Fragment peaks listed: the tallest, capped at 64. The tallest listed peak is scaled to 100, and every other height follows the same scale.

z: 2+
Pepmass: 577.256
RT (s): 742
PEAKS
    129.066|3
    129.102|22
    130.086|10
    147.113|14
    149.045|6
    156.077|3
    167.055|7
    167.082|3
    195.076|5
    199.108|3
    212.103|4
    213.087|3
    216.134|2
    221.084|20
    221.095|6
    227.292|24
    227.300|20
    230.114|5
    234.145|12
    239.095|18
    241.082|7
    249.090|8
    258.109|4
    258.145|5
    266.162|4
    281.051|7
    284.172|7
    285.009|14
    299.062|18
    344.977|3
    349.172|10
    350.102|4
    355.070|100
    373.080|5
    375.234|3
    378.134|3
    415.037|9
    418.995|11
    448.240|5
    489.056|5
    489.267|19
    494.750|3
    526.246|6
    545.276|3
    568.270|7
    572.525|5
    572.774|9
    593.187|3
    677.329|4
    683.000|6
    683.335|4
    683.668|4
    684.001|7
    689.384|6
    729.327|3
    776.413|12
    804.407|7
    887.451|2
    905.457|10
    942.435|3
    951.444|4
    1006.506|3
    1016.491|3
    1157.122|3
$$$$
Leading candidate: SDM[Oxidation]DQIVN[Deamidated]SK
Confidence: 0.90
Modifications: oxidation on M3 and deamidation on N8
Formula: C45H76N12O21S
Matched intensity: 18%
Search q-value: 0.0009
Precursor neutral mass: 1152.497 Da
Ion assignments:
- y1-H2O, 129.102
- y1-NH3, 130.086
- y1, 147.113
- y2-H2O, 216.134
- y2, 234.145
- y3, 349.172
- b3, 350.102
- y4, 448.240
- b5, 593.187
- y6, 689.384
- y7, 804.407
- y8-CH4SO, 887.451
- y8, 951.444

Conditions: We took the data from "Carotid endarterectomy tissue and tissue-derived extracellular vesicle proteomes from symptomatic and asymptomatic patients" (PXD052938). Sample organism: Homo sapiens. The digestion used trypsin. Instrument and fragmentation method: Orbitrap Exploris 480, HCD.